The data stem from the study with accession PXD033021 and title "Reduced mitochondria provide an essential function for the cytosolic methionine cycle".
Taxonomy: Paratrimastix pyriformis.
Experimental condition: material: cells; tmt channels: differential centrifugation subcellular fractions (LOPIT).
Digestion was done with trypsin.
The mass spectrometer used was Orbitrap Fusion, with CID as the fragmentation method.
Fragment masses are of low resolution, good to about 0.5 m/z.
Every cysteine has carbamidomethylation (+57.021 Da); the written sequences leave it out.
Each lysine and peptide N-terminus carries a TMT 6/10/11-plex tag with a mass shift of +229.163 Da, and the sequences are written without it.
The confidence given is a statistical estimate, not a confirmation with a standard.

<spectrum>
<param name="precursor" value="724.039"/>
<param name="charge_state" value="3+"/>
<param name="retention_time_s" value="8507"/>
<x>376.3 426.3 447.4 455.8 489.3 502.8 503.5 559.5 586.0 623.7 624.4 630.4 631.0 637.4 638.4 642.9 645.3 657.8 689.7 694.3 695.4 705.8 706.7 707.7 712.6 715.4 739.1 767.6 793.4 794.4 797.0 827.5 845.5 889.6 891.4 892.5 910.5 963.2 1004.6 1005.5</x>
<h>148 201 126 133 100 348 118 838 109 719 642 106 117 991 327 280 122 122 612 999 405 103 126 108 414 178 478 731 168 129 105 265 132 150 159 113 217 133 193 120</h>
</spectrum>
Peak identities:
426.3,y4+
637.4,y6+
694.3,y7+
793.4,y8+
705.8,y13++
891.4,b5+
1004.6,b6+
623.7,b8++
689.7,b9++
739.1,b10++
767.6,b11++
638.4,y6+ iso1
695.4,y7+ iso1
892.5,b5+ iso1
1005.5,b6+ iso1
Candidate peptides:
1. SEQWMLLEMVGPNPGPR 90%
Calculated monoisotopic mass: 2169.0914 Da
Organism: Paratrimastix pyriformis
Precursor neutral mass: 2169.095 Da
Order taken from the database: S1-W4, L7-E8, P12-N13, P14-R17